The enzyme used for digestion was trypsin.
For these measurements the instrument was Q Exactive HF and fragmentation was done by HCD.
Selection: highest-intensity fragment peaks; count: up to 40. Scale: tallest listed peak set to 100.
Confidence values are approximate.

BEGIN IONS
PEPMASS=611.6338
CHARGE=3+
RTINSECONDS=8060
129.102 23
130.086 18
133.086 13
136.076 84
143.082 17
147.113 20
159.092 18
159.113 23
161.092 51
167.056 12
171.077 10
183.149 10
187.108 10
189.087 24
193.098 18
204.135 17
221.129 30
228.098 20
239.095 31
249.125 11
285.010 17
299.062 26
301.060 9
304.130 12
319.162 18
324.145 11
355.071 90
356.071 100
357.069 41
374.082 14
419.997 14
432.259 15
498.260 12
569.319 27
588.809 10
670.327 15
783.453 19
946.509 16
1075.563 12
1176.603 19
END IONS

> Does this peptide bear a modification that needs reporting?
No, there is none to report.

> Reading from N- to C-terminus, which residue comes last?
K, that is, lysine.

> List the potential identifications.
TSGYTFTEYTIHWVK (confidence 99%)

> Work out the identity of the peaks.
129.10,y1-H2O
130.09,y1-NH3
136.08,immonium Y
147.11,y1
159.09,immonium W
161.09,a2
171.08,b2-H2O
189.09,b2
228.10,b3-H2O
432.26,y3
569.32,y4
588.81,y9++
783.45,y6
946.51,y7
1075.56,y8
1176.60,y9

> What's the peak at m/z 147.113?
The annotation at m/z 147.113 is y1, which stands for the last residue (K), charge 1+.

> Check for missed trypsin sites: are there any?
There are none.

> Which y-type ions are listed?
y1, y3, y4, y6, y7, y8 and y9.

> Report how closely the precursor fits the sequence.
By calculation the m/z is 611.6333, which means an error of +0.8 ppm.